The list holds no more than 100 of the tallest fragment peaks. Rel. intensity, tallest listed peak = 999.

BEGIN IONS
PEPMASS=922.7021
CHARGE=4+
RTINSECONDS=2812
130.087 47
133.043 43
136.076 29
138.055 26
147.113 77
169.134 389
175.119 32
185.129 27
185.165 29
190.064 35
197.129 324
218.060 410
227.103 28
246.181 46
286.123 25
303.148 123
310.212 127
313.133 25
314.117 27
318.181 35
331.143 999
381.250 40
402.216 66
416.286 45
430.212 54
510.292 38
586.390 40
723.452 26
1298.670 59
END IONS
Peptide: C(+57.02)GLVPVLAENYETRPGSAC(+57.02)VDTPEEGYHAVAVVK
Confidence: 0.90
Modified residues: carbamidomethylation on C1 and carbamidomethylation on C19
Molecular formula: C160H251N43O53S2
Calculated monoisotopic mass: 3686.7709 Da
Error: +2.3 ppm
Explained intensity: 95%
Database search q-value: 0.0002
Protein: Serotransferrin (TF, A0A5F5PPA5)
Organism: Equus caballus
Residues the ladder does not order: C1-G2, P5-T22, P23-Y27, A29-V30, A31-V32
Assignments: y1 at 147.113, y2 at 246.181, y4 at 416.286, y6 at 586.390, y7 at 723.452, y12 at 1298.670, b2 at 218.060, b3 at 331.143, b4 at 430.212, y1-NH3 at 130.087, b3-H2O at 313.133, a1 at 133.043, a2 at 190.064, a3 at 303.148, a4 at 402.216, int. VP-CO at 169.134, int. LA at 185.129, int. VP at 197.129, int. PE at 227.103, int. LVP at 310.212, int. PVLA at 381.250, int. PVLAE at 510.292, Y immonium at 136.076

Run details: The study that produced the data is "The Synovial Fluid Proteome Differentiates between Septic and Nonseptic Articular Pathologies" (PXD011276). Species sampled: Equus caballus. The sample: material: synovial fluid; health: healthy; collection: post mortem, abattoir; extract: ProteoMiner low-abundance protein enrichment, on-bead tryptic digest. The protease here was trypsin. Mass spectrometer: Q Exactive.